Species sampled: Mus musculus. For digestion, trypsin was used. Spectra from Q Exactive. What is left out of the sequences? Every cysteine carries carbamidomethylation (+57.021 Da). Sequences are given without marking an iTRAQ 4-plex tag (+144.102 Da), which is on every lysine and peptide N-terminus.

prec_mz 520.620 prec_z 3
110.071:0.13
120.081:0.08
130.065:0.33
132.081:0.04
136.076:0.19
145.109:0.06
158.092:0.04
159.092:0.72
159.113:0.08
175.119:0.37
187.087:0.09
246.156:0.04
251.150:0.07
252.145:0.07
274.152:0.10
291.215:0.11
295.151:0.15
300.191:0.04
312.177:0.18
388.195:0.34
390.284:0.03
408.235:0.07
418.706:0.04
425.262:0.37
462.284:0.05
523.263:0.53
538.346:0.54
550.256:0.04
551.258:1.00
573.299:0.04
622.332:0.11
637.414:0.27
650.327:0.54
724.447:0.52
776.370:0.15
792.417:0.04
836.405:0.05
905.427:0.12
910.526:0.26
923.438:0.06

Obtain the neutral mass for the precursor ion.
1558.838 Da, calculated as (m/z − 1.00728) × 3.

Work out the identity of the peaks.
| m/z | ion |
|---|---|
| 175.12 | y1 +R |
| 312.18 | y2 +H |
| 425.26 | y3 +L |
| 538.35 | y4 +L |
| 637.41 | y5 +V |
| 724.45 | y6 +S |
| 910.53 | y7 +W |
| 274.15 | b1 +E |
| 388.20 | b2 +N |
| 551.26 | b3 +Y |
| 650.33 | b4 +V |
| 836.41 | b5 +W |
| 923.44 | b6 +S |
| 158.09 | y1-NH3 |
| 295.15 | y2-NH3 |
| 408.24 | y3-NH3 |
| 905.43 | b6-H2O |
| 246.16 | a1 |
| 523.26 | a3 |
| 622.33 | a4 |
| 251.15 | int LH |
| 300.19 | int SVL |
| 110.07 | imm(H) |
| 136.08 | imm(Y) |
| 159.09 | imm(W) |
| 145.11 | cleaved tag |

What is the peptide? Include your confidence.
ENYVWSVLLHR (99%)

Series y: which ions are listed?
y1, y2, y3, y4, y5, y6 and y7.

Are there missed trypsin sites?
Count: 0.

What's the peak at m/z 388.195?
That's b2 at m/z 388.195, in other words the first 2 residues (EN), charge 1+.

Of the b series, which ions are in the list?
b1, b2, b3, b4, b5 and b6.